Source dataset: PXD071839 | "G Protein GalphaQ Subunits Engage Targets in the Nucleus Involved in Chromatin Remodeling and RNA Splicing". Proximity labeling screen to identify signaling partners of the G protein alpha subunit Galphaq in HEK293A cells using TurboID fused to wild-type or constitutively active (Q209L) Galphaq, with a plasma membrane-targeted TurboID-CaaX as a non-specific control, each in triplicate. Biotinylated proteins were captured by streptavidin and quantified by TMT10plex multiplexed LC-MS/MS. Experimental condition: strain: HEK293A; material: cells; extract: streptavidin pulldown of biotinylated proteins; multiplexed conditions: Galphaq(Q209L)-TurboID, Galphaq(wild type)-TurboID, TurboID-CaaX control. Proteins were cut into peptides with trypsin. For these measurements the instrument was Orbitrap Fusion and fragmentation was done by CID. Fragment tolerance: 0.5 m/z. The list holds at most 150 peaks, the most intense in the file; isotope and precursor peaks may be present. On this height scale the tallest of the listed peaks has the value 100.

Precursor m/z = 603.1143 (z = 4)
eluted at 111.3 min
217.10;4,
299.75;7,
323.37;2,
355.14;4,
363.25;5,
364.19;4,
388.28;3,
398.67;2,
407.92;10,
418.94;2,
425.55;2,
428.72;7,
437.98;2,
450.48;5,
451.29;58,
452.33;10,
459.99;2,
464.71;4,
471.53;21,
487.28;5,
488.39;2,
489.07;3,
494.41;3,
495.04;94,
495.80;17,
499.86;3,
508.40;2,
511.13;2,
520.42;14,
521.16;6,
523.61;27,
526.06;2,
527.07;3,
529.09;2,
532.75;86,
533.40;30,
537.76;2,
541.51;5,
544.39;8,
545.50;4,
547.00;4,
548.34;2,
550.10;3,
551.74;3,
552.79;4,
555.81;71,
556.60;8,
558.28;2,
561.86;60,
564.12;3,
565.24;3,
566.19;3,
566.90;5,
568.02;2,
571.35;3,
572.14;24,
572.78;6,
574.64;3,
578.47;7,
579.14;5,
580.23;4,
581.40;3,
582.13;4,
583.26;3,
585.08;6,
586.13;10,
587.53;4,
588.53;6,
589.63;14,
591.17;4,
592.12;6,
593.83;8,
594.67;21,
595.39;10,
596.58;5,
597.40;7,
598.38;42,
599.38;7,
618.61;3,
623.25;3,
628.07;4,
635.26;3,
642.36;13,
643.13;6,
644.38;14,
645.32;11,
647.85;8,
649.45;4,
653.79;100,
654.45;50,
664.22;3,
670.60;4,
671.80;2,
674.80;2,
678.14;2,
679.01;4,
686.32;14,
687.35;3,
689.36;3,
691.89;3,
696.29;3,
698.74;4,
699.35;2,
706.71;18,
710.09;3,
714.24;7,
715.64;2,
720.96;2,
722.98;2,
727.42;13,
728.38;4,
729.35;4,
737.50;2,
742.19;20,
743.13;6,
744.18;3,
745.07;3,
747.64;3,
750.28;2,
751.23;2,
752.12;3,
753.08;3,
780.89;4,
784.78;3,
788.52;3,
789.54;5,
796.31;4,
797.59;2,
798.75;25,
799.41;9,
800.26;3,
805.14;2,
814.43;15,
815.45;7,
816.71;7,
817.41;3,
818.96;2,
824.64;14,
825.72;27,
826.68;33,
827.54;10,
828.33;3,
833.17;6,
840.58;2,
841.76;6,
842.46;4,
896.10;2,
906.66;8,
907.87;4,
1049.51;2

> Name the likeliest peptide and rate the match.
(tmtpro)-K(tmtpro)HVNPVQALSEFK(tmtpro), confident

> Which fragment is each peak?
407.92 y4(2+)
451.29 y1
452.33 y1 isotope
471.53 b7(3+)
495.04 b8(3+)
532.75 b9(3+)
544.39 b4(2+)
561.86 b10(3+)
598.38 y2
599.38 y2 isotope
642.36 b6(2+)
653.79 b12(3+)
706.71 b7(2+)
727.42 y3
728.38 y3 isotope
737.50 b1
742.19 b8(2+)
798.75 b9(2+)
814.43 y4
815.45 y4 isotope

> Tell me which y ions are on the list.
y1, y2, y3 and y4.

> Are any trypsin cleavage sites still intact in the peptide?
1 left uncut: after K1.

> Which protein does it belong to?
Catenin alpha-1 (CTNNA1, P35221), residues 889 to 901.